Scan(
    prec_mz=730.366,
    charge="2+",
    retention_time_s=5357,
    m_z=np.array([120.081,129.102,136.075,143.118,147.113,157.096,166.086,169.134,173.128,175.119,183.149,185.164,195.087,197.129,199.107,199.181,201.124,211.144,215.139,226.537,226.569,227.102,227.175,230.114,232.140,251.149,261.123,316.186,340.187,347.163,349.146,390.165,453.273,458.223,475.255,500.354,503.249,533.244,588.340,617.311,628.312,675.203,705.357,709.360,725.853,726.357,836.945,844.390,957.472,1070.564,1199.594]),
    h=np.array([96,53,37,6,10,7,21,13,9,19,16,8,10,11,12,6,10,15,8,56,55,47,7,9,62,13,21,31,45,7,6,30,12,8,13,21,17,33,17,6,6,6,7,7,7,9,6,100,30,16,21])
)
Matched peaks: [(175.12, "y1"), (232.14, "y2"), (347.16, "y3"), (533.24, "y4"), (844.39, "y7"), (957.47, "y8"), (1070.56, "y9"), (1199.59, "y10"), (261.12, "b2"), (390.17, "b3"), (503.25, "b4"), (475.26, "a4"), (340.19, "internal PEI"), (136.08, "imm(Y)")]
Candidate: YPEILPVDWN[+0.9840]GR (secure, 99%)
Molecular formula: C68H98N16O20
Theoretical neutral mass: 1458.7143 Da
Matched intensity: 41%
Cleavages seen: 8 of 11
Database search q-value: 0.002
Protein: Beta-galactosidase (Ferpe_0848, H9UBS1)
Protein positions: 86-97
Neutral mass: 1458.717 Da

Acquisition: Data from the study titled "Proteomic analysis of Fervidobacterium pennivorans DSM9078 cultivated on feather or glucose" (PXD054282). Species: Fervidobacterium pennivorans DSM 9078. Experimental condition: strain: DSM 9078; genome: CP003260. Enzyme used for proteolysis: trypsin. Analysis was carried out on Orbitrap Exploris 480.